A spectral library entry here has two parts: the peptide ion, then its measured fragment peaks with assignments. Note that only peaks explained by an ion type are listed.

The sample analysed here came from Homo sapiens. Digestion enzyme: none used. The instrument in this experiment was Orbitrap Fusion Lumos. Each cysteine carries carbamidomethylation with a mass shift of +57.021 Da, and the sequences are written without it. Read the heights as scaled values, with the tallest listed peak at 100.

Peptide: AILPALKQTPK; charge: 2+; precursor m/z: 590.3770
129.102 4 y1-H2O
147.112 1 y1
157.133 7 a2
185.128 15 b2
298.211 3 b3
601.363 2 y5
639.384 2 PALKQT internal
785.487 3 y7
882.538 100 y8
995.620 34 y9
Match confidence: very strong, 99%